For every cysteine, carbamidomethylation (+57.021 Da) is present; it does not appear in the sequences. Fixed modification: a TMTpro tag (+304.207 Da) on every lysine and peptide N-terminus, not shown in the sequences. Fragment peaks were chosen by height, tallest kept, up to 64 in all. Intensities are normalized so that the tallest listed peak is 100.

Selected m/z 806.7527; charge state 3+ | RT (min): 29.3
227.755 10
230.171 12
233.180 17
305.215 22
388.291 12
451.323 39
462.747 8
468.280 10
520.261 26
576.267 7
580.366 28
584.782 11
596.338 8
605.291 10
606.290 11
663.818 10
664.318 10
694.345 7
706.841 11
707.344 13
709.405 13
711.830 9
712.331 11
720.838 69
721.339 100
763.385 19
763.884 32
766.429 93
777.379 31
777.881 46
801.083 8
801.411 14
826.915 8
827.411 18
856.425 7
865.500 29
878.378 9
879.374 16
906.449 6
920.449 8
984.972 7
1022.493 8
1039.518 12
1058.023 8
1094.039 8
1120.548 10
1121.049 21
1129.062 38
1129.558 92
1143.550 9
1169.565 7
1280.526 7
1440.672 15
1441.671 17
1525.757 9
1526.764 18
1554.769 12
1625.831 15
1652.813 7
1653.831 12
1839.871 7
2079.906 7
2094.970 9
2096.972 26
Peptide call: YQGRDDEASNLVGEEK
Match probability: 99%
Elemental formula: C90[13C]14H166N24[15N]4O37 | Backbone bonds with an ion: 12 of 15 | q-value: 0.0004 | Organism: Homo sapiens | Neutral mass: 2417.236 Da | Stretches of unproven order: G3-D5, A8-S9
Annotation: {"305.215": "intact tag", "451.323": "y1", "462.747": "b5(2+)", "468.280": "b1", "520.261": "b6(2+)", "576.267": "b7-NH3(2+)", "580.366": "y2", "584.782": "b7(2+)", "596.338": "b2", "663.818": "b9(2+)", "664.318": "b9(2+) iso1", "709.405": "y3", "711.830": "b10-H2O(2+)", "712.331": "b10-NH3(2+)", "720.838": "b10(2+)", "721.339": "b10(2+) iso1", "766.429": "y4", "777.379": "b11(2+)", "777.881": "b11(2+) iso1", "801.083": "precursor-NH3(3+)", "801.411": "precursor-NH3(3+) iso1", "826.915": "b12(2+)", "865.500": "y5", "1022.493": "b6-NH3", "1039.518": "b6", "1440.672": "b10", "1441.671": "b10 iso1", "1652.813": "b12"}

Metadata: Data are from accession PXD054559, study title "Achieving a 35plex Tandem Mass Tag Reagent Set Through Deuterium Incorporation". This sample is of Homo sapiens origin. Sample conditions: material: cells. Proteins were subjected to digestion with trypsin. Fragment ions were generated by HCD.